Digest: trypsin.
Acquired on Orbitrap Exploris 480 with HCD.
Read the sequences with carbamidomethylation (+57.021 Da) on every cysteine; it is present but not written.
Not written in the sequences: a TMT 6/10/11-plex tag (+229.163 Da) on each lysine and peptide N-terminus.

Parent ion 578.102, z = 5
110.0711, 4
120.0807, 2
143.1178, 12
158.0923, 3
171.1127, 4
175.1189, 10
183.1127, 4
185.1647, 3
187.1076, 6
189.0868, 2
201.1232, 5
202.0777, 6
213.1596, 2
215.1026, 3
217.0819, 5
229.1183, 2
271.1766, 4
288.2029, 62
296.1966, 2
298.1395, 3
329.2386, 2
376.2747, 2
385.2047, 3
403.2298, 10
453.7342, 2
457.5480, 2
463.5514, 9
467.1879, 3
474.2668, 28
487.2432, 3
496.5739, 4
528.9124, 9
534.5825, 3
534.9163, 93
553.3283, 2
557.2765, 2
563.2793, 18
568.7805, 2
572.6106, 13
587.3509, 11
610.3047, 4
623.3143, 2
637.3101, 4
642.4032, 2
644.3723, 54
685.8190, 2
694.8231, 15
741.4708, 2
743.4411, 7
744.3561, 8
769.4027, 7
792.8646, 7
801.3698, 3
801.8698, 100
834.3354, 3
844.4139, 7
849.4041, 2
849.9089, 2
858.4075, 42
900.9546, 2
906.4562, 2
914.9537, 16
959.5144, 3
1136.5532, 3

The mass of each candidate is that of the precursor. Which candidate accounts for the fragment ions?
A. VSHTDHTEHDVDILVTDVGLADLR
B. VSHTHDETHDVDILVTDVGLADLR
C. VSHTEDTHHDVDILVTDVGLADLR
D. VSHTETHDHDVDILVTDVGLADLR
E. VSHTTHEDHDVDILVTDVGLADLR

A, namely VSHTDHTEHDVDILVTDVGLADLR. Matched b and y ion counts: 27 for A, 25 for B, 23 for C, 23 for D and 23 for E.

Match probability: 99%
Peak identities:
m/z 175.1189: y1
m/z 288.2029: y2
m/z 403.2298: y3
m/z 474.2668: y4
m/z 587.3509: y5
m/z 644.3723: y6
m/z 743.4411: y7
m/z 959.5144: y9
m/z 329.2386: b1
m/z 553.3283: b3
m/z 769.4027: b5
m/z 385.2047: b5^2+
m/z 906.4562: b6
m/z 453.7342: b6^2+
m/z 1136.5532: b8
m/z 568.7805: b8^2+
m/z 637.3101: b9^2+
m/z 694.8231: b10^2+
m/z 463.5514: b10^3+
m/z 744.3561: b11^2+
m/z 496.5739: b11^3+
m/z 801.8698: b12^2+
m/z 534.9163: b12^3+
m/z 858.4075: b13^2+
m/z 572.6106: b13^3+
m/z 914.9537: b14^2+
m/z 610.3047: b14^3+
m/z 158.0923: y1-NH3
m/z 271.1766: y2-NH3
m/z 685.8190: b10-H2O^2+
m/z 792.8646: b12-H2O^2+
m/z 849.4041: b13-H2O^2+
m/z 143.1178: internal-GL-CO
m/z 171.1127: internal-GL
m/z 183.1127: internal-VT-H2O
m/z 185.1647: internal-LV-CO
m/z 187.1076: internal-DV-CO
m/z 189.0868: internal-TD-CO
m/z 201.1232: internal-VT
m/z 213.1596: internal-LV
m/z 215.1026: internal-DV
m/z 217.0819: internal-TD
m/z 229.1183: internal-DI
m/z 467.1879: internal-HDVD
m/z 110.0711: Imm-H
m/z 849.9089: b13-H2O^2+ isotope